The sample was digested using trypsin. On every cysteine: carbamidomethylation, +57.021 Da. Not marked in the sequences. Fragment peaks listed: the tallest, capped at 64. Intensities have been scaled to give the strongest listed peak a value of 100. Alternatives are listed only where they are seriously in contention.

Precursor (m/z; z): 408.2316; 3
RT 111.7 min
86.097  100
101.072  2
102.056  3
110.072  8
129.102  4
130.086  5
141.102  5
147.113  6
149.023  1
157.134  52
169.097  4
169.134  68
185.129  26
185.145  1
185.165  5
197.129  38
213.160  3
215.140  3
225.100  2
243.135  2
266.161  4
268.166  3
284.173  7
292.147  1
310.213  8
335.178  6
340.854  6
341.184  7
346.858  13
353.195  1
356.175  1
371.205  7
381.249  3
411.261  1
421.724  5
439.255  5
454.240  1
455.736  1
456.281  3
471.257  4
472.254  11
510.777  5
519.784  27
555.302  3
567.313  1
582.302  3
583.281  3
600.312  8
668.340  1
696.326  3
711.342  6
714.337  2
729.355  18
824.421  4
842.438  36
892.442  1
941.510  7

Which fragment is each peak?
y1+ (147.113), y2+ (284.173), y3+ (371.205), y4+ (472.254), y5+ (600.312), y6+ (729.355), y7+ (842.438), y7++ (421.724), y8+ (941.510), y8++ (471.257), y9++ (519.784), y9+++ (346.858), y10++ (555.302), b2+ (185.129), b4+ (381.249), y1-H2O+ (129.102), y1-NH3+ (130.086), y2-H2O+ (266.161), y3-H2O+ (353.195), y4-H2O+ (454.240), y5-H2O+ (582.302), y5-NH3+ (583.281), y5-NH3++ (292.147), y6-H2O+ (711.342), y6-H2O++ (356.175), y7-H2O+ (824.421), y9-H2O++ (510.777), a2+ (157.134), internal AP-CO (141.102), internal AP (169.097), internal PV-CO (169.134), internal VI-CO (185.165), internal PV (197.129), internal VI (213.160), internal IE-CO (215.140), internal SH (225.100), internal IE (243.135), internal APV (268.166), internal PVI (310.213), internal PVIE (439.255), internal PVIEQ (567.313), imm. L/I (86.097), imm. Q (101.072), imm. E (102.056), imm. H (110.072)

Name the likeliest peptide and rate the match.
IAPVIEQTSHK - 99%